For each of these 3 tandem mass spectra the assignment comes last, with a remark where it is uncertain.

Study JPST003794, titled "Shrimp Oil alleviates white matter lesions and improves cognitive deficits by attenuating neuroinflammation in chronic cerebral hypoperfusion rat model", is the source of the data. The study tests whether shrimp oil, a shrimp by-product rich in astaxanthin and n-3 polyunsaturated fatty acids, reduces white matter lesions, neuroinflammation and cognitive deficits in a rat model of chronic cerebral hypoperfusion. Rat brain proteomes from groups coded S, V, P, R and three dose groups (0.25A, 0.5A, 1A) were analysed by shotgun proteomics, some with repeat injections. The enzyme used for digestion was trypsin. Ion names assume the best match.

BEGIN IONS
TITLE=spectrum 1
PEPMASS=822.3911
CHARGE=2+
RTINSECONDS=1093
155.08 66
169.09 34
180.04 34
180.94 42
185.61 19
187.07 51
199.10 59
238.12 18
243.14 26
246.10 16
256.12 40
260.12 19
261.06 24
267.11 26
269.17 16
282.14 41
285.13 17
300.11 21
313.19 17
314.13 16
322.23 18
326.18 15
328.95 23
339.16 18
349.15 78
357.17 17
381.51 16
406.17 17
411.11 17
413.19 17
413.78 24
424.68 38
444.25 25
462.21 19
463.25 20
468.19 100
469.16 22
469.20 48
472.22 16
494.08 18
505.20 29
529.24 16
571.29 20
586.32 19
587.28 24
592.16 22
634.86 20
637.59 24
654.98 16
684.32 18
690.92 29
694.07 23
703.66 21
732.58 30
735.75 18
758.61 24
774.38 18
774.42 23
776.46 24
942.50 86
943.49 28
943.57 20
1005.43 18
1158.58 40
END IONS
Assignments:
mz,ion
774.42,y6
942.50,y8 +PA
1158.58,y10 +DT
187.07,b2 +[+42.0106]-SG
463.25,y8-NH3(2+)
571.29,y10-NH3(2+)
468.19,b5-H2O
256.12,a3
313.19,int AIQ
314.13,int DTP
469.20,b5-H2O M+1
Possible sequences:
1. [+42.0106]-SGPTTDTPAAIQIC[+71.0371]R [fairly confident]
Observed mass: 1642.768 Da

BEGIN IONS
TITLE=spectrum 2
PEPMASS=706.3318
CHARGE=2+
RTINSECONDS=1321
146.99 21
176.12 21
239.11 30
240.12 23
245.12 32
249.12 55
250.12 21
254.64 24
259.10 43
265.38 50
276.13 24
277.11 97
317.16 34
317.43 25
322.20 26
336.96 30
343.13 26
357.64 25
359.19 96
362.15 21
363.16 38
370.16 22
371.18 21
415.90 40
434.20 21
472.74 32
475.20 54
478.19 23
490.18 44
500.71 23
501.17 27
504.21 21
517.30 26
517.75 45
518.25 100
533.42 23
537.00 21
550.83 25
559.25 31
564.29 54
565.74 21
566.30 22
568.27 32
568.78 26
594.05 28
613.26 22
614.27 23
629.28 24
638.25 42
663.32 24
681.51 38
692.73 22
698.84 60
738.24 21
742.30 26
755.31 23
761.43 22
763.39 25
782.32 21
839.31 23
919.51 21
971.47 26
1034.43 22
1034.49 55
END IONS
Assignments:
mz,ion
564.29,y5
763.39,y7 +AQ
1034.49,y9 +PC[+71.0371]
568.27,y10(2+) +T
277.11,b2 +EF
259.10,b2-H2O
249.12,a2
250.12,a2 M+1
568.78,y10(2+) M+1
Possible sequences:
1. EFTPC[+71.0371]AQAAFQK [fairly confident]
Observed mass: 1410.649 Da

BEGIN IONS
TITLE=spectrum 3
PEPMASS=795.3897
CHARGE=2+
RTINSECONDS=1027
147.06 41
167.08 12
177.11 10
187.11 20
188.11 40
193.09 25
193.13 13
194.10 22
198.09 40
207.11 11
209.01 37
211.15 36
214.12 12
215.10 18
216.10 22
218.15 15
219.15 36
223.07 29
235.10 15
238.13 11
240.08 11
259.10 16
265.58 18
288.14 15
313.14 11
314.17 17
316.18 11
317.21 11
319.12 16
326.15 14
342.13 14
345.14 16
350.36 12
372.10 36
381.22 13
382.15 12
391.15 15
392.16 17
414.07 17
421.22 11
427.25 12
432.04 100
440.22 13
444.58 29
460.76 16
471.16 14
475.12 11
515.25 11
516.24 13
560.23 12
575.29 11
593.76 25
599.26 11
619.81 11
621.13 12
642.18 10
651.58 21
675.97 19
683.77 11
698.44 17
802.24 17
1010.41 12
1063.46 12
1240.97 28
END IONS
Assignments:
mz,ion
218.15,y2 +AK
215.10,b2 +DV
314.17,b3 +V
427.25,b4 +I
187.11,a2
Possible sequences:
1. DVVIC[+71.0371]PDTSLEEAK [leaning]
Observed mass: 1588.765 Da